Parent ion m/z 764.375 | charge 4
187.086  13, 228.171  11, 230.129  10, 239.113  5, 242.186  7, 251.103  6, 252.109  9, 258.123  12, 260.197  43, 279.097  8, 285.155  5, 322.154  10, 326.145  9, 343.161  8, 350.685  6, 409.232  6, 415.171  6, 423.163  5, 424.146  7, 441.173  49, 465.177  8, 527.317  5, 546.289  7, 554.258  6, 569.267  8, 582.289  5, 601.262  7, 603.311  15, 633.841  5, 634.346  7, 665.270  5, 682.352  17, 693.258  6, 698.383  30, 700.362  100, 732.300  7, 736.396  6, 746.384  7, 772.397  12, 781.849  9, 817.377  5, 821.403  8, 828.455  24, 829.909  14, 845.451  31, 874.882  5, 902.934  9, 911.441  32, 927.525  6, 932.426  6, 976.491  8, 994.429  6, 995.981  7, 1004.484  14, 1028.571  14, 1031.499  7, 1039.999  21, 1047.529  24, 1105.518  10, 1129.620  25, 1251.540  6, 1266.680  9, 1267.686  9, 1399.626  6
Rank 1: VKGEIGNFMAWYDYNHTTVKPGGNDIK (confidence 0.99)
Share of listed intensity explained: 82%
Bonds covered: 18 of 26
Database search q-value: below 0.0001
Neutral mass: 3053.471 Da
Residues the ladder does not order: V1-K2, G3-I5, G6-N7, Y14-N15, G23-D25, I26-K27
Identified fragments: 260.197: y2 | 546.289: y5 | 603.311: y6 | 700.362: y7 | 350.685: y7²⁺ | 828.455: y8 | 927.525: y9 | 1028.571: y10 | 1129.620: y11 | 1266.680: y12 | 633.841: y12²⁺ | 772.397: y14²⁺ | 829.909: y15²⁺ | 911.441: y16²⁺ | 1004.484: y17²⁺ | 1039.999: y18²⁺ | 1105.518: y19²⁺ | 228.171: b2 | 527.317: b5 | 698.383: b7 | 845.451: b8 | 976.491: b9 | 1047.529: b10 | 932.426: b25³⁺ | 242.186: y2-H2O | 682.352: y7-H2O | 821.403: y15-NH3²⁺ | 902.934: y16-NH3²⁺ | 230.129: internal-AW-CO | 239.113: internal-HT | 251.103: internal-YD-CO | 252.109: internal-NH | 258.123: internal-AW | 279.097: internal-YD | 285.155: internal-IGN | 326.145: internal-PGGN | 343.161: internal-NDI | 415.171: internal-YNH | 441.173: internal-PGGND | 465.177: internal-WYD | 554.258: internal-PGGNDI | 634.346: y12²⁺ 13C | 1267.686: y12 13C

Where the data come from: In terms of species, the sample is from Chlorobaculum tepidum TLS. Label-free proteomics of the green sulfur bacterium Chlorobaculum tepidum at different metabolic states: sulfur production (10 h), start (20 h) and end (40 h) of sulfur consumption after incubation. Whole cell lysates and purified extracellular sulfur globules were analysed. Sample details: material: whole cell lysate; time: 20 hours post incubation. Proteolysis: trypsin. Frag. method: HCD.